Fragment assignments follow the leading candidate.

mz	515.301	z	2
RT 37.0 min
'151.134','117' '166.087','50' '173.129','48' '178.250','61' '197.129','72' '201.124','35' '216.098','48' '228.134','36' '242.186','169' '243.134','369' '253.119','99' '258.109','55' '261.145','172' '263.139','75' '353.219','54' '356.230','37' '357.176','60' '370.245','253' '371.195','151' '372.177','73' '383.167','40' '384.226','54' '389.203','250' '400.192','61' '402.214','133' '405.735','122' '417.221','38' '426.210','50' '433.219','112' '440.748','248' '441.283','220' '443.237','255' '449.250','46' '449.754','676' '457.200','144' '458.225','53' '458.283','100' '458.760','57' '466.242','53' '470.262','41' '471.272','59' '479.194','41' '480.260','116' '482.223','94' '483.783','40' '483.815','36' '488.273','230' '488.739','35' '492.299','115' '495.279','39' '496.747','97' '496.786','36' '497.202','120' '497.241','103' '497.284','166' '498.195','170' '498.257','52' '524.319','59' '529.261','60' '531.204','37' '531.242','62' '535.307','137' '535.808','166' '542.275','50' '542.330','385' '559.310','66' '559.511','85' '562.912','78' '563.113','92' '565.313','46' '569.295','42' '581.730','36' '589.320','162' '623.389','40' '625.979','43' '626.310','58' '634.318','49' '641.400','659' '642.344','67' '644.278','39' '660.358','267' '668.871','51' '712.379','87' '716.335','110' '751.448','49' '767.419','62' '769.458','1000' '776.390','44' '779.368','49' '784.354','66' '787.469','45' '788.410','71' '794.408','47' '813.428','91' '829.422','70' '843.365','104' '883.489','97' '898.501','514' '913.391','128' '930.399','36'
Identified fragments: 261.145: y2 +EL | 389.203: y3 +Q | 488.273: y4 +V | 589.320: y5 +T | 660.358: y6 +A | 788.410: y7 +Q | 242.186: b2 +KL | 370.245: b3 +Q | 441.283: b4 +A | 542.330: b5 +T | 641.400: b6 +V | 769.458: b7 +Q | 898.501: b8 +E | 449.754: b8++ | 243.134: y2-H2O | 371.195: y3-H2O | 372.177: y3-NH3 | 470.262: y4-H2O | 642.344: y6-H2O | 883.489: y8-H2O | 353.219: b3-NH3 | 524.319: b5-H2O | 623.389: b6-H2O | 751.448: b7-H2O | 440.748: b8-H2O++ | 173.129: int TV-CO | 201.124: int TV | 228.134: int VQ | 258.109: int QE | 357.176: int VQE | 458.225: int TVQE
Best hit: KLQATVQEL [99%]
Cleavages seen: 7 of 8 | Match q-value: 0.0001 | Species: Homo sapiens | Precursor neutral mass: 1028.587 Da | Order taken from the database: K1-L2

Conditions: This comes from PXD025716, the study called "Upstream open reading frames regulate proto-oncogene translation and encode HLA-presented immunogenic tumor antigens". organism=Homo sapiens. Sample details: material: CD34-enriched hematopoietic progenitor cells from mobilized blood; clinical group: benign (no hematological malignancy); extract: HLA class I peptides (W6/32 immunoaffinity); method: nano-LC-MS/MS, Orbitrap Fusion Lumos, CID, positive. No protease was used to prepare these peptides. Spectra were acquired by CID fragmentation.